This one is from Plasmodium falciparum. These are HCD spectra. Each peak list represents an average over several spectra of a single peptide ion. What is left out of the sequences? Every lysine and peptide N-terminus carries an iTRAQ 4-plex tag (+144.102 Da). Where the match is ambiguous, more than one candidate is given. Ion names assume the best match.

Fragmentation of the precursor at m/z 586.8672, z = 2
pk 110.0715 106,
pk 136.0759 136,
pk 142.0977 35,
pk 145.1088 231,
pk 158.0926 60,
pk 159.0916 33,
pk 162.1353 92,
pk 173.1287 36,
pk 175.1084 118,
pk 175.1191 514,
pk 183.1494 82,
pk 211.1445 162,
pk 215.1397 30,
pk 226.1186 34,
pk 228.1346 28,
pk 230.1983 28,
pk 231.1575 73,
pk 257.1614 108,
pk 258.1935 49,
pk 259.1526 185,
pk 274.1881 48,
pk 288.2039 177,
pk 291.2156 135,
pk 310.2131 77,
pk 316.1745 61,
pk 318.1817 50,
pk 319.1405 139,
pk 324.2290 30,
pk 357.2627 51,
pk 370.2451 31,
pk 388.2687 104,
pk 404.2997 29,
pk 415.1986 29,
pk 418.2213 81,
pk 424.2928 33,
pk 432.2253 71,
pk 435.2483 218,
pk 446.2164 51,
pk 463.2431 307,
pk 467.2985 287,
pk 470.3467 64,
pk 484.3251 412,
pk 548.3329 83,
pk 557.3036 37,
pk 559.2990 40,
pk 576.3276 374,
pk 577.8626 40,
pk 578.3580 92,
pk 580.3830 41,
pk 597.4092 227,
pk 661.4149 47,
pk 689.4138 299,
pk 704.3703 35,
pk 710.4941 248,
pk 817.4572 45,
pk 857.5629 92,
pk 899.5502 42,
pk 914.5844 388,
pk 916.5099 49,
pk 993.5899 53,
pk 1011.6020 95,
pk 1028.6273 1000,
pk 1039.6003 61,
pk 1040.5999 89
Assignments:
y1	175.1191
y2	274.1881
y4	484.3251
y5	597.4092
y6	710.4941
y7	857.5629
y8	914.5844
b1	259.1526
b2	316.1745
b3	463.2431
b4	576.3276
b5	689.4138
b7	899.5502
y1-NH3	158.0926
y2-NH3	257.1614
y3-NH3	370.2451
y4-NH3	467.2985
y5-NH3	580.3830
b3-NH3	446.2164
b4-NH3	559.2990
a1	231.1575
a3	435.2483
a4	548.3329
a5	661.4149
p-H2O++	577.8626
p-NH3++	578.3580
LP-CO internal	183.1494
LP internal	211.1445
PLV internal	310.2131
GFL internal	318.1817
LLP internal	324.2290
tag ion	145.1088
Match: NGFLLPLVR - 99%
Theoretical neutral mass: 1171.7199 Da; Intensity explained: 62%; Bond coverage: 7 of 8